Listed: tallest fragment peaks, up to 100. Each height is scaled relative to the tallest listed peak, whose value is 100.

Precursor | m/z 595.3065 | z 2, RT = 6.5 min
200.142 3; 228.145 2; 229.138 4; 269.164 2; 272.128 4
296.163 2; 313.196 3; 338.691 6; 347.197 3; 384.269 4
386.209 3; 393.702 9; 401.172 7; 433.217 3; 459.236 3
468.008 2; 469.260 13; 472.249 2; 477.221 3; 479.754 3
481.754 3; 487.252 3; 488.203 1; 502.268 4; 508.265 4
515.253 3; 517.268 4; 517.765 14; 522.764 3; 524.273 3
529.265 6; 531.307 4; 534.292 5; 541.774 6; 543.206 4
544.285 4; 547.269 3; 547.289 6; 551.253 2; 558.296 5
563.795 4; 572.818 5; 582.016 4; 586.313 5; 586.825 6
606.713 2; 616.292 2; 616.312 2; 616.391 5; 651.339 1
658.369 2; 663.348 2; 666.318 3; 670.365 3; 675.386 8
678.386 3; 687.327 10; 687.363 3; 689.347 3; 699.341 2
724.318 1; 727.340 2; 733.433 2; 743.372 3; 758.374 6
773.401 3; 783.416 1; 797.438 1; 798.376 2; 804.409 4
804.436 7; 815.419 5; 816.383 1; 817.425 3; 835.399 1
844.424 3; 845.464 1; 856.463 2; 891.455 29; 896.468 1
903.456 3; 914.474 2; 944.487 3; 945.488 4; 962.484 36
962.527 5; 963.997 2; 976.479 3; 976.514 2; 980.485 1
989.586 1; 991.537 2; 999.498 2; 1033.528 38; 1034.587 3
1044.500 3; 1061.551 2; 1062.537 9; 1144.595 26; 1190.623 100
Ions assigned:
- 347.197: y3 +AEK
- 804.409: y7
- 891.455: y8 +S
- 962.484: y9 +A
- 481.754: y9(2+)
- 1033.528: y10 +A
- 517.268: y10(2+)
- 386.209: b4
- 515.253: b5 +E
- 914.474: b9
- 529.265: y5-18
- 393.702: y7-18(2+)
- 944.487: y9-18
- 508.265: y10-18(2+)
- 896.468: b9-18
- 200.142: a2
- 586.313: p-18(2+)
- 272.128: AEA internal
- 401.172: AEAE internal
Putative peptide: [+57.0215]-VAASEKAEAEK, 80%

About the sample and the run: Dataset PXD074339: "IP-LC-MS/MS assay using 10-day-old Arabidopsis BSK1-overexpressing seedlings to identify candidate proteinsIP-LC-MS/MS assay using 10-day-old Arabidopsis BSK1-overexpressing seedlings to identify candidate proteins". The origin of the sample is Arabidopsis thaliana. Experimental condition: material: seedlings; time: 10 days; extract: anti-GFP immunoprecipitation. Proteolysis was carried out with trypsin. Setup: timsTOF Pro, CID.